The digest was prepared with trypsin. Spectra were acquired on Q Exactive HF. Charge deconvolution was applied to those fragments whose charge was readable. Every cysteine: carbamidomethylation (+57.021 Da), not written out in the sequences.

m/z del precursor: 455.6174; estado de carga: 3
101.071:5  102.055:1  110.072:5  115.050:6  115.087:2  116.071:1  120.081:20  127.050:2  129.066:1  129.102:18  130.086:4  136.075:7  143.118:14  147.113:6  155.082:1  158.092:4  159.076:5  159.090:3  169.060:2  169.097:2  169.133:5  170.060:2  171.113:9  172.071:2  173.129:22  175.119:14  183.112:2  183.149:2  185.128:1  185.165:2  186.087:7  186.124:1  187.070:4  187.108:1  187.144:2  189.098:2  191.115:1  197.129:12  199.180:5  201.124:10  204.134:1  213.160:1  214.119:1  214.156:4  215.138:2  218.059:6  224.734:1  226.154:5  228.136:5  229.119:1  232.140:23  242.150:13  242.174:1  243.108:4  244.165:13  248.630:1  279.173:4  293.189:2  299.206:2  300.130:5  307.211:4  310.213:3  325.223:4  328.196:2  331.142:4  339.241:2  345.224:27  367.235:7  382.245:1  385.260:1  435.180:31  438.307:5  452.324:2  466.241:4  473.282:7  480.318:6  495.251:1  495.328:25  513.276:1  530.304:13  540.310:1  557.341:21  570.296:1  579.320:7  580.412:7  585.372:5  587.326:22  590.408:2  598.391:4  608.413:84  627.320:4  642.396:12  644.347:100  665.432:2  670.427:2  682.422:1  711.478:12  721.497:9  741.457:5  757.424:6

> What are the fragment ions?
175.119 -> y1 +R | 232.140 -> y2 +G | 345.224 -> y3 +L | 473.282 -> y4 +Q | 530.304 -> y5 +G | 587.326 -> y6 +G | 644.347 -> y7 +G | 757.424 -> y8 +L | 226.154 -> b2 +KP | 325.223 -> b3 +V | 438.307 -> b4 +I | 495.328 -> b5 +G | 608.413 -> b6 +L | 721.497 -> b7 +L | 158.092 -> y1-NH3 | 328.196 -> y3-NH3 | 513.276 -> y5-NH3 | 570.296 -> y6-NH3 | 627.320 -> y7-NH3 | 307.211 -> b3-H2O | 115.050 -> int(GG) | 143.118 -> int(IG-CO) | 169.133 -> int(PV-CO) | 171.113 -> int(IG) | 172.071 -> int(GGG) | 185.165 -> int(VI-CO) | 186.087 -> int(GQ) | 197.129 -> int(PV) | 213.160 -> int(VI) | 214.156 -> int(QL-CO) | 242.150 -> int(QL) | 243.108 -> int(GGQ) | 300.130 -> int(GGGQ) | 310.213 -> int(PVI) | 367.235 -> int(PVIG) | 480.318 -> int(PVIGL) | 101.071 -> immonium Q

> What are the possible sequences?
KPVIGLLGGGQLGR, 0.99

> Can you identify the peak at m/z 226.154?
m/z 226.154, ion b2, the first 2 residues (KP), charge 1+.

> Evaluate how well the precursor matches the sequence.
The calculated m/z comes out at 455.6173, for an error of +0.3 ppm.

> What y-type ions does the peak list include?
y1, y2, y3, y4, y5, y6, y7 and y8.